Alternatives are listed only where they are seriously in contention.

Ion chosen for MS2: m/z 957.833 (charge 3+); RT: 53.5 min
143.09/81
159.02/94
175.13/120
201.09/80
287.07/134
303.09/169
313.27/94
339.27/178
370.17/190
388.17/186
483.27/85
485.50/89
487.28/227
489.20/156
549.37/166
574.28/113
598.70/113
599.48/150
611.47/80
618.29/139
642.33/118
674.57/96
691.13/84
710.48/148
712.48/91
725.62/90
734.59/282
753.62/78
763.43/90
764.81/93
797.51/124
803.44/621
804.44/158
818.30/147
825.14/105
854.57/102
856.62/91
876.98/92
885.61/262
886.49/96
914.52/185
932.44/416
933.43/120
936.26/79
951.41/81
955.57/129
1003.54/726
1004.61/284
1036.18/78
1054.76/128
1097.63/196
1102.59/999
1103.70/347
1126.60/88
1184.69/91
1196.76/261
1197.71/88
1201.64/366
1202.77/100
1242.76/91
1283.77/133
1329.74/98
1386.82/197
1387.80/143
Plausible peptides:
1. [+43.0058]-VTSGVKPSGLQVSTTGQVVAEGQESVQR [moderate]
Fragment assignments:
175.13,y_1
489.20,y_4
618.29,y_5
803.44,y_7
932.44,y_8
1003.54,y_9
1102.59,y_10
1201.64,y_11
1329.74,y_12
1386.82,y_13
1242.76,y_24++
143.09,b_1
388.17,b_4
487.28,b_5
712.48,b_7
856.62,b_9
485.50,b_10++
1097.63,b_11
549.37,b_11++
1196.76,b_12
1283.77,b_13
642.33,b_13++
885.61,b_18++
313.27,b_3-H2O
370.17,b_4-H2O
734.59,b_15-H2O++
1054.76,b_22-H2O++
303.09,y_2 or a_3
804.44,y_7 13C
933.43,y_8 13C
1004.61,y_9 13C
1103.70,y_10 13C
1197.71,b_12 13C
1202.77,y_11 13C
1387.80,y_13 13C

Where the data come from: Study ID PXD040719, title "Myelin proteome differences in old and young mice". organism=Mus musculus. Conditions of this sample: strain: C57BL/6J; material: sciatic nerve myelin fraction (pooled nerves); extract: myelin isolated by sucrose gradient ultracentrifugation. Proteins were subjected to digestion with trypsin. Fragmentation by HCD; spectra measured on Orbitrap Fusion Lumos. Fragment masses are of low resolution, good to about 0.5 m/z.